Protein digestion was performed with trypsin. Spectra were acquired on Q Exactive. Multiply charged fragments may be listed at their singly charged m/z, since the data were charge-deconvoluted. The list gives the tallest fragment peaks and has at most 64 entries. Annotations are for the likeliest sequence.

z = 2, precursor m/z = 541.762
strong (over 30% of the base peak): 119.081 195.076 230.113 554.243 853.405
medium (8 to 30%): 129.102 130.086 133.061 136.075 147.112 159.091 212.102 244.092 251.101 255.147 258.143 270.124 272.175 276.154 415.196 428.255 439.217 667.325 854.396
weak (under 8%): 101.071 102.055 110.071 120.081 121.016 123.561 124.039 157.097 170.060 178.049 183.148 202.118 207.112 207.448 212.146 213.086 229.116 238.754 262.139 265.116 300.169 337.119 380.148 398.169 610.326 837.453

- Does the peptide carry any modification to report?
  No, there is none to report.

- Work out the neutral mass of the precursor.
  It is 1081.509 Da, since (m/z − 1.00728) × 2 gives that value.

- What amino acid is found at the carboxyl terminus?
  Lysine, K.

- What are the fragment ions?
  - y1, 147.112
- y2, 276.154
- y3, 439.217
- y4, 554.243
- y5, 667.325
- y6, 853.405
- b2, 230.113
- y1-H2O, 129.102
- y1-NH3, 130.086
- y2-H2O, 258.143
- b2-H2O, 212.102
- b2-NH3, 213.086
- a2, 202.118
- int(ID), 229.116
- int(WI-CO), 272.175
- int(WI), 300.169
- int(WID), 415.196
- imm(Q), 101.071
- imm(E), 102.055
- imm(Y), 136.075
- imm(W), 159.091

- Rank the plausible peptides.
  TQWIDYEK
Chance of being right: 0.99

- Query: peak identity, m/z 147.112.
  The annotation at m/z 147.112 is y1, which stands for the last residue (K), charge 1+.